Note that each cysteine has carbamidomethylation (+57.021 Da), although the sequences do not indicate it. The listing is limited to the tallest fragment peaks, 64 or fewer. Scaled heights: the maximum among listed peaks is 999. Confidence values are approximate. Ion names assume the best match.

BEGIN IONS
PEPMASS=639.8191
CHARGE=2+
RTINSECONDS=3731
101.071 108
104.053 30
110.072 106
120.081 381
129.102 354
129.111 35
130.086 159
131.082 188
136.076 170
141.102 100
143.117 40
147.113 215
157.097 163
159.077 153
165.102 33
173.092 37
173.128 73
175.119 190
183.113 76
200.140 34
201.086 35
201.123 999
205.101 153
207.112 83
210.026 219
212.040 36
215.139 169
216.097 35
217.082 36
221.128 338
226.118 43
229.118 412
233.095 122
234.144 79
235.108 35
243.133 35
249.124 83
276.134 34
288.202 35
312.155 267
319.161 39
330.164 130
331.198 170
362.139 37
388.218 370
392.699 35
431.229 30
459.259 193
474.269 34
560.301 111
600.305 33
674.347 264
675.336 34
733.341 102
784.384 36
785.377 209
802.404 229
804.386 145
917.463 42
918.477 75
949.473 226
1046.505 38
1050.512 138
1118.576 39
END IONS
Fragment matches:
101.07  Imm-Q
120.08  Imm-F
129.10  y1-H2O
130.09  y1-NH3
147.11  y1
173.09  TA internal
201.12  a2
215.14  LT internal
216.10  NT internal
221.13  TF-CO internal
226.12  AGP internal
229.12  b2
234.14  y2
249.12  TF internal
276.13  FQ internal
312.16  b3-H2O
330.16  b3
331.20  y3
388.22  y4
392.70  y8-H2O 2+
459.26  y5
560.30  y6
674.35  y7
784.38  y8-H2O
785.38  y8-NH3
802.40  y8
949.47  y9
1050.51  y10
Proposed sequence: DLTFQNTAGPSK
P(correct): 70%
Lower-ranked matches: DITFQNTAGPSK (30%)
The sequence fits with Ile and with Leu.
Precursor neutral mass: 1277.624 Da

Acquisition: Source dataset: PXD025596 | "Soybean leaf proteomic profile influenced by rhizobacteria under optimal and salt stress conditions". Derived from Glycine max. Experimental condition: material: leaf; setting: growth chamber, vermiculite; time: 28 days after planting. The proteins underwent trypsin digestion. The mass spectrometer used for acquisition was Q Exactive HF.